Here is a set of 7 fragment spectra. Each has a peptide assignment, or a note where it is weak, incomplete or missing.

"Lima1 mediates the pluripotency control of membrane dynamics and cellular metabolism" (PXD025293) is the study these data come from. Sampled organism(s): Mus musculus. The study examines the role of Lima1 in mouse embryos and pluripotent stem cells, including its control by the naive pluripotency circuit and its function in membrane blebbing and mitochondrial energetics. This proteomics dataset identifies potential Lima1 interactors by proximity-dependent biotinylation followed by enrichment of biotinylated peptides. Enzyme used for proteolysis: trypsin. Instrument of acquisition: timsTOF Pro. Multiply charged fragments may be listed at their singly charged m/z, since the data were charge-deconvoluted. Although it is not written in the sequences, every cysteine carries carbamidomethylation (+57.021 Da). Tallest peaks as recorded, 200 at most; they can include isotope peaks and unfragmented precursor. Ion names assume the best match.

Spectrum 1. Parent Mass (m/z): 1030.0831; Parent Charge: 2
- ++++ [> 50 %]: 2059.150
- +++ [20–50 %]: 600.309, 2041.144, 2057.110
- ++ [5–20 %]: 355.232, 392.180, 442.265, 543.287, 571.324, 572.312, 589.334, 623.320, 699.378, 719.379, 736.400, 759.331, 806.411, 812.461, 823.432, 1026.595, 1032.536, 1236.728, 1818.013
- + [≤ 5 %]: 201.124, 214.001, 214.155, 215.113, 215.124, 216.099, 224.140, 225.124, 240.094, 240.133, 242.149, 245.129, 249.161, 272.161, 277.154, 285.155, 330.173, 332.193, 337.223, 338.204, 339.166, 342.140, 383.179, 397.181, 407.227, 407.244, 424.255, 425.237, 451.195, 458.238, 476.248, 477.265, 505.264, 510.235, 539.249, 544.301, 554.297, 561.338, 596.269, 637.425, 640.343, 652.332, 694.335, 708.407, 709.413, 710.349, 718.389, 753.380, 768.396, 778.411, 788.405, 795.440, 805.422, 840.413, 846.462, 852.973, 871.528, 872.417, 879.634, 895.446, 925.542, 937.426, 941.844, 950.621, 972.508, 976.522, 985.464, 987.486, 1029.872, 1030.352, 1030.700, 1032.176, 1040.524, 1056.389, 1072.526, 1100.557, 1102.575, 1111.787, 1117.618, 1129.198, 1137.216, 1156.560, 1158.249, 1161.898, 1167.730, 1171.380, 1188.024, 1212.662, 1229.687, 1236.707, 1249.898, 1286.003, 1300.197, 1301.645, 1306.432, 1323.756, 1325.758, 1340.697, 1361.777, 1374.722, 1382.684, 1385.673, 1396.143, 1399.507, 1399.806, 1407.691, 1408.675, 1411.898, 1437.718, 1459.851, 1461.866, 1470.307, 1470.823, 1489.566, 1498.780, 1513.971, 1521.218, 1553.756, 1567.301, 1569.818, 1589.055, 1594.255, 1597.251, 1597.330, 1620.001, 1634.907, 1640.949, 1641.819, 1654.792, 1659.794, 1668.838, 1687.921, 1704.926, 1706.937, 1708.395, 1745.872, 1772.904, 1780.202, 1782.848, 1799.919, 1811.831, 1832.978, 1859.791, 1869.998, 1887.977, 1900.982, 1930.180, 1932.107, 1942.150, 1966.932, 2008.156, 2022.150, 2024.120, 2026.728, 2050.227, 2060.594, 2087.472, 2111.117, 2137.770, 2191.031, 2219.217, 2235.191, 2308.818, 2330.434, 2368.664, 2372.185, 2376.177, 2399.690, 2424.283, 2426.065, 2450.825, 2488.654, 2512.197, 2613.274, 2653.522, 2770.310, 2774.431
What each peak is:
mz,ion
332.193,y4
543.287,y6
600.309,y7
699.378,y8
812.461,y9
925.542,y10
1026.595,y11
1236.728,y13
1323.756,y14
1470.823,y15
1704.926,y17
852.973,y17²⁺
1818.013,y18
242.149,b2
355.232,b3
442.265,b4
589.334,b5
736.400,b6
823.432,b7
1459.851,b13
795.440,y9-NH3
561.338,y12-H2O²⁺
224.140,b2-H2O
225.124,b2-NH3
337.223,b3-H2O
338.204,b3-NH3
424.255,b4-H2O
425.237,b4-NH3
571.324,b5-H2O
572.312,b5-NH3
718.389,b6-H2O
719.379,b6-NH3
805.422,b7-H2O
806.411,b7-NH3
1229.687,b11-H2O
214.155,a2
708.407,a6
2059.150,precursor
201.124,int. IS
397.181,int. PNGAG
637.425,int. PLTILV
Potential peptides:
#1 QIISFFSPLTILVGPNGAGK (near certain)
PTMs: none; Matched intensity: 55%

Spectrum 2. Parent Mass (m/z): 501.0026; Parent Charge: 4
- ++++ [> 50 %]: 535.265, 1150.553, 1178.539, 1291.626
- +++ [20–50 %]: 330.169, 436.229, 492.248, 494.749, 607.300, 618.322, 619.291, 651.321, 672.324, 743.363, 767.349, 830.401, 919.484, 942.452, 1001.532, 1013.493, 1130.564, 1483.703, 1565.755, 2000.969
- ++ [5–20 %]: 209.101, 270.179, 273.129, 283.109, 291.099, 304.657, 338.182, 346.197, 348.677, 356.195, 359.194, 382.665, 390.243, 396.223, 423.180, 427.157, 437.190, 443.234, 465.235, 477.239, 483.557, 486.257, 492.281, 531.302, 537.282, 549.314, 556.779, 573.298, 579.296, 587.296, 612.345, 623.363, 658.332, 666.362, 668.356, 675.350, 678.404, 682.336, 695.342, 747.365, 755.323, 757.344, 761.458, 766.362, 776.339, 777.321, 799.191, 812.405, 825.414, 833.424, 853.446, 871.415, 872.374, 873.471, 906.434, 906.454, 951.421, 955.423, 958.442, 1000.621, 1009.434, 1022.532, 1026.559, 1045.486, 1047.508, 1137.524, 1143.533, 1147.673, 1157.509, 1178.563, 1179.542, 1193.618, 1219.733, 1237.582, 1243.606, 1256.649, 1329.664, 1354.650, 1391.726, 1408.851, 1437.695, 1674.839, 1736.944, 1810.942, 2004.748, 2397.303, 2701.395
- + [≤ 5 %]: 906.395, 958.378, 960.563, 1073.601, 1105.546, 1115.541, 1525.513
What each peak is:
mz,ion
535.265,y4
672.324,y5
743.363,y6
871.415,y7
942.452,y8
1013.493,y9
1150.553,y10
1237.582,y11
619.291,y11²⁺
1437.695,y13
1565.755,y15
436.229,b4
651.321,b7
494.749,b10²⁺
330.169,b10³⁺
1130.564,b12
1329.664,b14
833.424,b9-H2O
556.779,b12-H2O²⁺
825.414,b17-NH3²⁺
2000.969,precursor
338.182,int. LSH
356.195,int. GLQG
359.194,int. ASLS
Potential peptides:
#1 HGLQGASLSHAAQAHLSCR (near certain)
PTMs: only the fixed ones; Matched intensity: 34%

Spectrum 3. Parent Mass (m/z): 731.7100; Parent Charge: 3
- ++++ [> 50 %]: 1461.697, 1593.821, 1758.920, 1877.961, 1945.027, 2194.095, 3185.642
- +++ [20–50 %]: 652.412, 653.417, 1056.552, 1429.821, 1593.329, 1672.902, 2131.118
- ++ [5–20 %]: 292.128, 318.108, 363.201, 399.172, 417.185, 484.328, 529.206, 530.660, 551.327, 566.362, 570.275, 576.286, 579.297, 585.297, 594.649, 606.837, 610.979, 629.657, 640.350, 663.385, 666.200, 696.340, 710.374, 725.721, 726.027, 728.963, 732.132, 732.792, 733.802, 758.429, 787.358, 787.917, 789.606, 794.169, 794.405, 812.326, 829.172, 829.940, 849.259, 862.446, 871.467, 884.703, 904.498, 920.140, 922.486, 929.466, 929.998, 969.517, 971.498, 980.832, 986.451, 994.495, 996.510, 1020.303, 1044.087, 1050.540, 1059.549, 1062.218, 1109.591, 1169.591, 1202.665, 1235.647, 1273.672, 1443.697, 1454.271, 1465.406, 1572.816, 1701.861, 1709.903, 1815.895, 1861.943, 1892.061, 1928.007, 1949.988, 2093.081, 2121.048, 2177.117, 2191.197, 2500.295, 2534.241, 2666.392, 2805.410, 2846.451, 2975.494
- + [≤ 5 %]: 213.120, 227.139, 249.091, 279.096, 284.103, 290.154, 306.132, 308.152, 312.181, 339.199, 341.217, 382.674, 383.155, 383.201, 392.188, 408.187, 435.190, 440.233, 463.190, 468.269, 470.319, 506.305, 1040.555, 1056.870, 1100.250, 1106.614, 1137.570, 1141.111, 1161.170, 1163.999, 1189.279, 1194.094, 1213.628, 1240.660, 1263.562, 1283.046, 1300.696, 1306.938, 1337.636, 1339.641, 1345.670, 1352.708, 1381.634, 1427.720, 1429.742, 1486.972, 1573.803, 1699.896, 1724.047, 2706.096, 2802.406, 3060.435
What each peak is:
mz,ion
922.486,y7
1059.549,y8
1273.672,y10
1572.816,y13
1758.920,y15
1945.027,y17
249.091,b2
435.190,b4
227.139,y2-NH3
871.467,y15-NH3²⁺
1928.007,y17-NH3
318.108,b3-H2O
417.185,b4-H2O
710.374,precursor-CH4SO³⁺
726.027,precursor-NH3³⁺
Potential peptides:
#1 TM(ox)SVSVDALTIHNHLWQPK (very likely)
PTMs: oxidation on M2; Matched intensity: 16%

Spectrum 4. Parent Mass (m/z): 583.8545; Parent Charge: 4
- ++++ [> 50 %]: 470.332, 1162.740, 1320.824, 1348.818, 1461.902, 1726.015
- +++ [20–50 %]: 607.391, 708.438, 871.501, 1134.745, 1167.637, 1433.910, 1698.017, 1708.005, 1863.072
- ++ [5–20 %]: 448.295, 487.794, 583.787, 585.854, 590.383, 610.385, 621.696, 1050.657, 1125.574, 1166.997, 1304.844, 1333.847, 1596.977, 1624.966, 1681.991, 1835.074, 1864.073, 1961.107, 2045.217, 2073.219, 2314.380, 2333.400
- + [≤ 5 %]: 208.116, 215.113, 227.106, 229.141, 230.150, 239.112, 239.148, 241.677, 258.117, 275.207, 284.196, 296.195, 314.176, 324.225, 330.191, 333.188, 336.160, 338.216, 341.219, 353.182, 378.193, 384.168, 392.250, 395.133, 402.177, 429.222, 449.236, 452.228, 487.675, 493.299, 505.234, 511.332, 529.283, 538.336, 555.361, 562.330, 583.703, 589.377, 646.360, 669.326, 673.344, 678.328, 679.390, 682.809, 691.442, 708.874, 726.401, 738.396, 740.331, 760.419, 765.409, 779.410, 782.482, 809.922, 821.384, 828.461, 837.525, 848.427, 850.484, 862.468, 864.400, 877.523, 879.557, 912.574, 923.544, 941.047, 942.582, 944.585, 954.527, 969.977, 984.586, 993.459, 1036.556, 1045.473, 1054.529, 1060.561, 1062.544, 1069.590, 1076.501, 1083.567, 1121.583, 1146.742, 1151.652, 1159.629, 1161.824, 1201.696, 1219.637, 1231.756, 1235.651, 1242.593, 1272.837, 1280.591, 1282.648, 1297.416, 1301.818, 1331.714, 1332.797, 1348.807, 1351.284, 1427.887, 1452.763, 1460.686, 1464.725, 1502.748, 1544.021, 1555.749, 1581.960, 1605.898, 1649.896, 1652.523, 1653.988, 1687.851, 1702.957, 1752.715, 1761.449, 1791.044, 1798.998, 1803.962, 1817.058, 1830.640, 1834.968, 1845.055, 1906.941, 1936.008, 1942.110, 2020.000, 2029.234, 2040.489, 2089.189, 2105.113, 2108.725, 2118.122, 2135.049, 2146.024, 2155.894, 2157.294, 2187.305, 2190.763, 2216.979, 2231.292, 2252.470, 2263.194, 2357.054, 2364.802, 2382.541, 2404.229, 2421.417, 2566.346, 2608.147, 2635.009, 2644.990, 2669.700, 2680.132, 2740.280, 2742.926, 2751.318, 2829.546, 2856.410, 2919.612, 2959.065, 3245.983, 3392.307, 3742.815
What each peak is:
mz,ion
470.332,y4
607.391,y5
708.438,y6
871.501,y7
984.586,y8
555.361,b5
448.295,b8²⁺
1162.740,b11
1348.818,b12
1461.902,b13
1624.966,b14
1726.015,b15
1863.072,b16
621.696,b16³⁺
2073.219,b18
239.148,b2-NH3
338.216,b3-NH3
538.336,b5-NH3
1708.005,b15-H2O
1845.055,b16-H2O
1942.110,b17-H2O
1134.745,a11
1320.824,a12
1433.910,a13
1596.977,a14
1698.017,a15
1835.074,a16
2045.217,a18
239.112,int. TH
324.225,int. PLI
384.168,int. YTH-H2O
402.177,int. YTH
1864.073,b16 isotope
Potential peptides:
#1 VRVLSIARPGLWLYTHPLIK (very likely)
PTMs: none; Matched intensity: 61%

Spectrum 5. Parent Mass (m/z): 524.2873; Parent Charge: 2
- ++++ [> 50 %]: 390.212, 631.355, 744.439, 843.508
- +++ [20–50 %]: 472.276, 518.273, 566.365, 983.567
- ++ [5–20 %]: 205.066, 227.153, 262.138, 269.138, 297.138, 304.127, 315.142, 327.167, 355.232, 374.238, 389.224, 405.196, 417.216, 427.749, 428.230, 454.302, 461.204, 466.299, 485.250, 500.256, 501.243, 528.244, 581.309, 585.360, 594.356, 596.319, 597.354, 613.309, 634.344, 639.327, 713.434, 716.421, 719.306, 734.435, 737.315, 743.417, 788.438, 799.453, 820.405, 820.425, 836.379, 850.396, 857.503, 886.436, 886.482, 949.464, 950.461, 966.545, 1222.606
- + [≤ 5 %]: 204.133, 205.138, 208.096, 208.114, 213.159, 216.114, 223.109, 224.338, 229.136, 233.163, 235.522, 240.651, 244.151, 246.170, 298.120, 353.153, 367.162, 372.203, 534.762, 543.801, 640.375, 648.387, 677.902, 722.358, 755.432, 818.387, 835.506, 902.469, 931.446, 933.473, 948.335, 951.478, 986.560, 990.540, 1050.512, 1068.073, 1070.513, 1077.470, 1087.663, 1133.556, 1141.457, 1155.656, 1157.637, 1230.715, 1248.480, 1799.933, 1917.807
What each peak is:
mz,ion
204.133,y2
390.212,y3
518.273,y4
631.355,y5
744.439,y6
843.508,y7
990.540,y8
205.066,b2
304.127,b3
417.216,b4
372.203,y3-H2O
501.243,y4-NH3
466.299,b5-CH4SO
594.356,b6-CH4SO
389.224,a4
213.159,int. VI
315.142,int. QW
355.232,int. ILQ
428.230,int. LQW
454.302,int. VILQ
485.250,int. LQWG
Potential peptides:
#1 GM(ox)VILQWGK (near certain)
PTMs: oxidation on M2; Matched intensity: 49%

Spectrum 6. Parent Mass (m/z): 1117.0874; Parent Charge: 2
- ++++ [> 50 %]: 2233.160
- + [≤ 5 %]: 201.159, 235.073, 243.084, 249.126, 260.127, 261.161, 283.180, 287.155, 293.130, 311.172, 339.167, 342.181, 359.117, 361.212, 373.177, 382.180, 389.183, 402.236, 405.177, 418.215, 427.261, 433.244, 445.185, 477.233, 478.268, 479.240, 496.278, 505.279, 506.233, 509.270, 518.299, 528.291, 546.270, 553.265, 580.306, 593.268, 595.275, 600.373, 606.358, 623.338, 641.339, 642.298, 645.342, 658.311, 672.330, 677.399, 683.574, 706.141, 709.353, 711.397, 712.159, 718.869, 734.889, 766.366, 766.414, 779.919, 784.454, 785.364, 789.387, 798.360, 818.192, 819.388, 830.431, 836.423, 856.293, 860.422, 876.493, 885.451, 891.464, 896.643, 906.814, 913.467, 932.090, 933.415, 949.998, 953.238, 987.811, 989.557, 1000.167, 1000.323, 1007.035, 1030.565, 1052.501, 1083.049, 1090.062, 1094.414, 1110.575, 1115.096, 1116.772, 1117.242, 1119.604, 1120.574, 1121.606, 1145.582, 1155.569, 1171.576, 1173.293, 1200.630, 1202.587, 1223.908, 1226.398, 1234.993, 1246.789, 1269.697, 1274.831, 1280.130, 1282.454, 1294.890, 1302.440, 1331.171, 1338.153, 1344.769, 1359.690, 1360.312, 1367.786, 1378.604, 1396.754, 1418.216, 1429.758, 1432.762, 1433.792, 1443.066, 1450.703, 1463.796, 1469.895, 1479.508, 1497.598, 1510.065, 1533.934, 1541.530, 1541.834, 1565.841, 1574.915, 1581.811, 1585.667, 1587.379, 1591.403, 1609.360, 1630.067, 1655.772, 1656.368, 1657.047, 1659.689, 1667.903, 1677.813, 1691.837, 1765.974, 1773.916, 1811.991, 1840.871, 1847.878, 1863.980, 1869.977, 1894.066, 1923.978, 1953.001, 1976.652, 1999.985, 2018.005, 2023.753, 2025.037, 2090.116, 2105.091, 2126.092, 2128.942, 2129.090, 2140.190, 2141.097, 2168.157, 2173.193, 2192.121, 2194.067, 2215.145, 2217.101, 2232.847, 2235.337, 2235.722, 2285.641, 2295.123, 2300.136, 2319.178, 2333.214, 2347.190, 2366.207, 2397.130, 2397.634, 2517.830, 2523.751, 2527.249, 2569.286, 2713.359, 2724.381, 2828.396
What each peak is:
mz,ion
509.270,y4
672.330,y5
819.388,y6
506.233,b5
593.268,b6
789.387,b8
860.422,b9
1200.630,b12
2105.091,y19-NH3
1396.754,b14-H2O
2233.160,precursor
Potential peptides:
#1 (pyro)-QLGSHSPVALLNTLFYFNTK (toss-up)

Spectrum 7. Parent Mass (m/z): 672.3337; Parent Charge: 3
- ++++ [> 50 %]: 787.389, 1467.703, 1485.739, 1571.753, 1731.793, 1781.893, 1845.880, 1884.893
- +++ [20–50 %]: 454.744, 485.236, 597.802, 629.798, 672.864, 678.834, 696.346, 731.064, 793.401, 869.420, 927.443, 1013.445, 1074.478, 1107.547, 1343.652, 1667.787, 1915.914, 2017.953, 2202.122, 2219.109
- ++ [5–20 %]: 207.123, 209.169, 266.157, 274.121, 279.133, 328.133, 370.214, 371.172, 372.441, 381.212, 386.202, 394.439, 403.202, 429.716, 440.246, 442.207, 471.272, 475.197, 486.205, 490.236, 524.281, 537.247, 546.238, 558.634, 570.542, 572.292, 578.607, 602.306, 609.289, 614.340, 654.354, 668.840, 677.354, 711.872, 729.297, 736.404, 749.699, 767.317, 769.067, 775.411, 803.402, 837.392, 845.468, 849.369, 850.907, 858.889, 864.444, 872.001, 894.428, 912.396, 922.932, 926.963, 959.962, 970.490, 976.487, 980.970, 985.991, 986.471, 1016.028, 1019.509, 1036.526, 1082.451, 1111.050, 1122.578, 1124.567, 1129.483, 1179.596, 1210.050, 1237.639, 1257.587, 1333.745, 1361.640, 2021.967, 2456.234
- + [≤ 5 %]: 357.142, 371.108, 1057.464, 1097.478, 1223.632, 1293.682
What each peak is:
mz,ion
403.202,y3
490.236,y4
869.420,y7
537.247,y9²⁺
1257.587,y11
678.834,y12²⁺
1571.753,y14
1731.793,y15
922.932,y16²⁺
1915.914,y17
1467.703,y13-NH3
1667.787,y15-CH4SO
Potential peptides:
#1 VALCSQVALGM(ox)EHLSNNR (near certain)
PTMs: oxidation on M11; Matched intensity: 20%